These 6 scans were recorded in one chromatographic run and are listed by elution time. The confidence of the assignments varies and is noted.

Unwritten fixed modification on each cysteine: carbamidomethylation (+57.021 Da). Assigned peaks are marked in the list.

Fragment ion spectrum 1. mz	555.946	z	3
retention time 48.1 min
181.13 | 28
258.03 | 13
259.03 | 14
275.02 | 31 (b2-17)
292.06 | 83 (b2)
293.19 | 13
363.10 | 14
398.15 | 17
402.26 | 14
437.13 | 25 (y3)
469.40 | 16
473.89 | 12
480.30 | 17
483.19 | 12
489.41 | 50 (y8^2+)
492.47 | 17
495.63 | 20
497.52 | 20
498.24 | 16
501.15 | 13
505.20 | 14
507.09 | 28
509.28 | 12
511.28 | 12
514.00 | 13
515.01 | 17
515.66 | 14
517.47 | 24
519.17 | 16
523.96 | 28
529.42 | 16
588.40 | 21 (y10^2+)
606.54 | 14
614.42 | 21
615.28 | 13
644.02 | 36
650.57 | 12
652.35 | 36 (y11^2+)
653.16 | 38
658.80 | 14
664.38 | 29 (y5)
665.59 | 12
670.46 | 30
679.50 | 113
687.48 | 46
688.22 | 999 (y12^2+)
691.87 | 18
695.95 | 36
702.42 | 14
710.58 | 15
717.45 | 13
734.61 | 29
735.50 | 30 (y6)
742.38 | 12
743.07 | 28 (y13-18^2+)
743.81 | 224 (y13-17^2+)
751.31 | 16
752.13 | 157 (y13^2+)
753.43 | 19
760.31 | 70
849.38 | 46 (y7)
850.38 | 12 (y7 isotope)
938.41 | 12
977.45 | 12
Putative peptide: YQAQVVKNAKVCEE
Probability correct: 99%
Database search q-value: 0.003; Source protein: Probable serine hydroxymethyltransferase, cytosolic (SPAC24C9.12c, O13972); Taxon: Schizosaccharomyces pombe; Precursor neutral mass: 1664.816 Da

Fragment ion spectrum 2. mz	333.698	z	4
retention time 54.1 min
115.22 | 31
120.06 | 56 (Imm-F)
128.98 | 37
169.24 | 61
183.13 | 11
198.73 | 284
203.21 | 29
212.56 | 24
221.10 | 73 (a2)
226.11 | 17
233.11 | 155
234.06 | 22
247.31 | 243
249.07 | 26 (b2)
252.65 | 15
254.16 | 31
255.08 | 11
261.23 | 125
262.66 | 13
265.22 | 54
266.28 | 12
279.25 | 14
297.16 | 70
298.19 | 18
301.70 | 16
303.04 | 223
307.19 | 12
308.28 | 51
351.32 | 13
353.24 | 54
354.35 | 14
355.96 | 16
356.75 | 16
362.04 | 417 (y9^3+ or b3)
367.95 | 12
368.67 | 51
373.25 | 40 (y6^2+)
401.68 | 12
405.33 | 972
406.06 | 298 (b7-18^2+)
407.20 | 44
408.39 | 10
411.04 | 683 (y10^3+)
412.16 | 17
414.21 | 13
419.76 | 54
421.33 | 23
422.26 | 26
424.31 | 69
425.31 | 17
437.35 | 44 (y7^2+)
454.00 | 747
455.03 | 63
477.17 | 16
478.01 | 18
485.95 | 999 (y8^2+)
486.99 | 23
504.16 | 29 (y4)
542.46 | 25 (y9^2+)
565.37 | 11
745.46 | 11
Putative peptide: TFLPKLKAERE
Probability correct: 95%
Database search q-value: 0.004; Source protein: Calnexin homolog (cal1, P36581); Taxon: Schizosaccharomyces pombe; Precursor neutral mass: 1330.763 Da

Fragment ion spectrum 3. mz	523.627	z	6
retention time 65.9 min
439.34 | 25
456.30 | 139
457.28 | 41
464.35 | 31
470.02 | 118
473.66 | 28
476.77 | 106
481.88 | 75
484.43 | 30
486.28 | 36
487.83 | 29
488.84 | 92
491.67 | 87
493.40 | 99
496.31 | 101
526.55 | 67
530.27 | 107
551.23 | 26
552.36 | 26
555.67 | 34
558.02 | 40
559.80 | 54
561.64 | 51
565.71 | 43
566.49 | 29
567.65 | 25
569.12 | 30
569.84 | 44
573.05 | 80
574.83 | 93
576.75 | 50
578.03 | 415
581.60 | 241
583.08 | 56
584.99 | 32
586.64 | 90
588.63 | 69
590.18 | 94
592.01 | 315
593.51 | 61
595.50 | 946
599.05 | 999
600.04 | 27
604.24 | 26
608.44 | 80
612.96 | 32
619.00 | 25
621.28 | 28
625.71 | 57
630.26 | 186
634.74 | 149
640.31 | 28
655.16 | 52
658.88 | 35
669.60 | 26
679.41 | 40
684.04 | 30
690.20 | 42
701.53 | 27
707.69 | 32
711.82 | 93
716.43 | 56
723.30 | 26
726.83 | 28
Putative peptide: unidentified
Precursor neutral mass: 3135.718 Da

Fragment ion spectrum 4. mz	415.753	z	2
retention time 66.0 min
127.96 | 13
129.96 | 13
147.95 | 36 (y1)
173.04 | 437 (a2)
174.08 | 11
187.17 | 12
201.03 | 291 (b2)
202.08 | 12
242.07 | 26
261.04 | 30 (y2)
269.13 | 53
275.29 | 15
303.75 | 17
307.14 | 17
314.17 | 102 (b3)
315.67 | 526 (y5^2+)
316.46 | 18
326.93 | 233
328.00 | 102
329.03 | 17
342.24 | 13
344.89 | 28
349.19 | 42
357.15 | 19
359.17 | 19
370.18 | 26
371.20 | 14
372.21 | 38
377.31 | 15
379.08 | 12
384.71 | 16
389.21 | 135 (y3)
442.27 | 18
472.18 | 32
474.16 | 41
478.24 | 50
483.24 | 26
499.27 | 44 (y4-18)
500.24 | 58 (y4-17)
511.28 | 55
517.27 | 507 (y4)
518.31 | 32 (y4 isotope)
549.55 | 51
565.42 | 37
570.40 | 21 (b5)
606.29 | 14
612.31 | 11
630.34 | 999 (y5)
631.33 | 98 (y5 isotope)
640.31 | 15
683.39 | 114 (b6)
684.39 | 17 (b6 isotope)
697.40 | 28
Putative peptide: SLIQKLE
Probability correct: 90%
Other candidates: LSLKQLE (5%)
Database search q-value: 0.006; Precursor neutral mass: 829.491 Da

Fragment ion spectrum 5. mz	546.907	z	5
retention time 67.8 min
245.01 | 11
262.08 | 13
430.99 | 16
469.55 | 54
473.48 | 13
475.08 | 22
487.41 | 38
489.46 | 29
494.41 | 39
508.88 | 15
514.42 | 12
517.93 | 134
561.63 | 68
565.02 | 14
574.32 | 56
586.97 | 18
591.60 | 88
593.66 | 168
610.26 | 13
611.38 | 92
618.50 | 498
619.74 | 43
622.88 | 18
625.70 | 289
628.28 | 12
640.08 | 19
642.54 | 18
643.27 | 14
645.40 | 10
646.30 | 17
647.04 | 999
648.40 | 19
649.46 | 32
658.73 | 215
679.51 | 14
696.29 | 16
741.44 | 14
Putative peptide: unidentified
Precursor neutral mass: 2729.499 Da

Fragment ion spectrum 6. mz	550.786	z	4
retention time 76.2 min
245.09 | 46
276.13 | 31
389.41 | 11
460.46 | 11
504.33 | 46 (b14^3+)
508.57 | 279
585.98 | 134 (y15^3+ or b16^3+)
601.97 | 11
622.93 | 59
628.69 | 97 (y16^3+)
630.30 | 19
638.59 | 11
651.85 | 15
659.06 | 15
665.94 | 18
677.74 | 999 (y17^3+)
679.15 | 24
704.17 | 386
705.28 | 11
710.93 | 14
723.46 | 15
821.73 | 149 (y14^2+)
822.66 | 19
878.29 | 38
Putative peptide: AVFQIPVEGKKPNTVFHCE
Probability correct: 95%
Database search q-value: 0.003; Source protein: GrpE protein homolog, mitochondrial (mge1, O43047); Taxon: Schizosaccharomyces pombe; Precursor neutral mass: 2199.115 Da

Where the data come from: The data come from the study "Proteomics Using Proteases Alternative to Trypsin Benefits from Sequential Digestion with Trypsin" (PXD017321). The biological material was derived from Schizosaccharomyces pombe OY26. Conditions of this sample: strain: oy26; material: whole cell lysate; extract: in-gel digest with GluC. Protein cleavage by Glu-C. Spectra were acquired by CID fragmentation; the instrument was LTQ Orbitrap Elite. Fragment tolerance: 0.5 m/z.